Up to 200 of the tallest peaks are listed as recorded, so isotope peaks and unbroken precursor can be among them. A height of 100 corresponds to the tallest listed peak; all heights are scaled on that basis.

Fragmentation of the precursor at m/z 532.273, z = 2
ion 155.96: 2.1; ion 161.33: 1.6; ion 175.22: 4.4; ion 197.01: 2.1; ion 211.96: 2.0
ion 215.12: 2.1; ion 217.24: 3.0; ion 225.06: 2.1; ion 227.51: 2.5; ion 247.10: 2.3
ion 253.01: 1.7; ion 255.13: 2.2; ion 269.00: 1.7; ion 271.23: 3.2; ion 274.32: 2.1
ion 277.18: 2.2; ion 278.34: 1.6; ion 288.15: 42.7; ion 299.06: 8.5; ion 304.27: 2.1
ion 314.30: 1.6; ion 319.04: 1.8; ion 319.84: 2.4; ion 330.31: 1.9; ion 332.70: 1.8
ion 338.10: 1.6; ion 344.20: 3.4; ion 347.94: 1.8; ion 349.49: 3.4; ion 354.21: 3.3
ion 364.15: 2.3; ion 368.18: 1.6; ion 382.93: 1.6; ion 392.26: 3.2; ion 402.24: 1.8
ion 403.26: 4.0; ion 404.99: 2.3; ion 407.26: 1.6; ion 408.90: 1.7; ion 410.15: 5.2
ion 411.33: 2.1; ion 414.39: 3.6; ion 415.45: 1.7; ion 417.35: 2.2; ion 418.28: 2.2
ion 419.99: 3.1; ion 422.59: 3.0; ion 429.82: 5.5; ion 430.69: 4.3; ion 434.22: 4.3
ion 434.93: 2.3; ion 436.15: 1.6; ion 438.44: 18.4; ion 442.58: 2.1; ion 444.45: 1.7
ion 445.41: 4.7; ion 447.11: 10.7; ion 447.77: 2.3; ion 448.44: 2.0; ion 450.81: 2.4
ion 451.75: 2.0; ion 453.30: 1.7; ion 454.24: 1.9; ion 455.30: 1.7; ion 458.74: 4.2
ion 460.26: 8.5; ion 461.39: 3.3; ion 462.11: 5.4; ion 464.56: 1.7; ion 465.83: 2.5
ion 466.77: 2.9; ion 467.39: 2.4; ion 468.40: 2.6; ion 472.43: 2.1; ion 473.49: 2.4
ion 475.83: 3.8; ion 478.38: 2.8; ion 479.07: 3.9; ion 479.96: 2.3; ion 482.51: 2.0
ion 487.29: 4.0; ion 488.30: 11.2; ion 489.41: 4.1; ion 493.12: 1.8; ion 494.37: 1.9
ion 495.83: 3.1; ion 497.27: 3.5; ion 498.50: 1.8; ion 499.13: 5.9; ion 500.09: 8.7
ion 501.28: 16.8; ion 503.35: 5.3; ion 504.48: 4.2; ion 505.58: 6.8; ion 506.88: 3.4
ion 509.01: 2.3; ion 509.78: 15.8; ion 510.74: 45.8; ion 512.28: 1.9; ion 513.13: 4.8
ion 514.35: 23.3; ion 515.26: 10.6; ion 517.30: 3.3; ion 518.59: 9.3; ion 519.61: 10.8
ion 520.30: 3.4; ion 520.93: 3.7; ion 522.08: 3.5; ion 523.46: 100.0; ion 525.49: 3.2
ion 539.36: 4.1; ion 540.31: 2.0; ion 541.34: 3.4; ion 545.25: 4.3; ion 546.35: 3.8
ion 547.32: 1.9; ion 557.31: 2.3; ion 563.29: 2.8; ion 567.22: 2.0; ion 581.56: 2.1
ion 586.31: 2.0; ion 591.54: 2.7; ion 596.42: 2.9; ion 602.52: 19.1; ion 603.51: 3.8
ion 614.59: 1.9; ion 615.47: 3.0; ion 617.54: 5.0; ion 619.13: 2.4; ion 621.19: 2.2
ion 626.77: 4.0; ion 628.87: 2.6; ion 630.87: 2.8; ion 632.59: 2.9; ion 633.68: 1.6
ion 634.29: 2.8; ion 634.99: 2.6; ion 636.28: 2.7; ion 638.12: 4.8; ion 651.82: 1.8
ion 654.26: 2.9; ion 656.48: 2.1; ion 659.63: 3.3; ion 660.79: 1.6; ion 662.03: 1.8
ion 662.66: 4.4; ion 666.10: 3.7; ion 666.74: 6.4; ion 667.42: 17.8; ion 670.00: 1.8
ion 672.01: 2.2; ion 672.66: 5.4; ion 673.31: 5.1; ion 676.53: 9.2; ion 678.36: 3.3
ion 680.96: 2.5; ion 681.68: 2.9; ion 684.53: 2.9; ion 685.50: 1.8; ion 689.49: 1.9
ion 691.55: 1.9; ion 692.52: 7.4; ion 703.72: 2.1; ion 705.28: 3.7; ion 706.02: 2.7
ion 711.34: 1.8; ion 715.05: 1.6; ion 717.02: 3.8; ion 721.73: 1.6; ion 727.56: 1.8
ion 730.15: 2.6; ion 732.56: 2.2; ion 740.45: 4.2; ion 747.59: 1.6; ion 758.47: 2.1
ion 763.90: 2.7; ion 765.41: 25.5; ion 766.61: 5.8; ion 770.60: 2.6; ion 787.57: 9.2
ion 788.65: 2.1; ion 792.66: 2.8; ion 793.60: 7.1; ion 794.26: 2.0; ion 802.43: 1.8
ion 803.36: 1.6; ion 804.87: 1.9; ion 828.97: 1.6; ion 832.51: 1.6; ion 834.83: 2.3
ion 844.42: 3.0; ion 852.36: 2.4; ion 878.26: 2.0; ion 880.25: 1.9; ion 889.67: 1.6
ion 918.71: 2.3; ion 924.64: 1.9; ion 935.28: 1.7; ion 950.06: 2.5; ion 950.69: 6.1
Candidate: [+42.0106]-AM[+15.9949]SNKWIR
Confidence: 80%
Runners-up: none in contention
Peak annotations: y1+ 175.22 | y2+ 288.15 | prec-H2O++ 523.46 | y4+ 602.52 | y4+ iso1 603.51

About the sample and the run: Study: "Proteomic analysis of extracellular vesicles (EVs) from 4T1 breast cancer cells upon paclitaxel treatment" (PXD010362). Origin (species): Mus musculus. Recorded for this sample: strain: 4T1; material: extracellular vesicles; treatment: vehicle (cremophor); time: 72 h; medium: EV-depleted medium with 5% FBS. Measured on LTQ Orbitrap Elite. The fragment scans are low resolution (about ±0.5 m/z).